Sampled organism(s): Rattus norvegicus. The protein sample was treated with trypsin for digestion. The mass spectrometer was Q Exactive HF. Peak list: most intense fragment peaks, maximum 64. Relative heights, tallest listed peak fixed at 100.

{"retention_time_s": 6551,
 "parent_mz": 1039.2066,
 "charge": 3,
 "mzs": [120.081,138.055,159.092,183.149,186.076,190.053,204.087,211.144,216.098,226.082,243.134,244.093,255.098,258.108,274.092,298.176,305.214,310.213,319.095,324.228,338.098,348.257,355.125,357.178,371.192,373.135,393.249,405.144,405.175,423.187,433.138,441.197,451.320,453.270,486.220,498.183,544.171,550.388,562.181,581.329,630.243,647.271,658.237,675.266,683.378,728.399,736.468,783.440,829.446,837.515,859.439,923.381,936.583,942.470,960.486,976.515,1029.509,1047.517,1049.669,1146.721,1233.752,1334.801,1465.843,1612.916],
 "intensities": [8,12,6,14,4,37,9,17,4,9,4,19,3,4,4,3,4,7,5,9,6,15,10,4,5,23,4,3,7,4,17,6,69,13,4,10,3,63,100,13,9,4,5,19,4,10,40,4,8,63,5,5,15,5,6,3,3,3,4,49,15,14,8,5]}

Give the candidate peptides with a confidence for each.
[+42.0106]-M[+15.9949]ENEIFTPLLEQFMTSPLVTWVK[+304.2071]
Estimated confidence: confident

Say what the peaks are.
immonium F at 120.08, immonium W at 159.09, int. PL-28 at 183.15, b(1) at 190.05, int. PL at 211.14, int. EN-28 at 216.10, int. EN-18 at 226.08, int. EI at 243.13, int. EN at 244.09, b(2)-64 at 255.10, int. EQ at 258.11, int. SPL at 298.18, whole tag at 305.21, int. PLV at 310.21, b(2) at 319.10, int. PLL at 324.23, int. ENE-18 at 355.13, int. NEI at 357.18, int. LEQ at 371.19, int. ENE at 373.14, a(3) at 405.14, int. EQF at 405.18, b(3) at 433.14, y(1) at 451.32, int. PLLE at 453.27, int. ENEI at 486.22, b(4)-64 at 498.18, b(4)-18 at 544.17, y(2) at 550.39, b(4) at 562.18, int. PLLEQ at 581.33, a(5) at 647.27, b(5)-17 at 658.24, b(5) at 675.27, int. PLLEQF at 728.40, y(3) at 736.47, y(4) at 837.52, b(7) at 923.38, y(5) at 936.58, y(6) at 1049.67, y(7) at 1146.72, y(8) at 1233.75, y(9) at 1334.80, y(10) at 1465.84, y(11) at 1612.92

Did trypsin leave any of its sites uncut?
None were missed.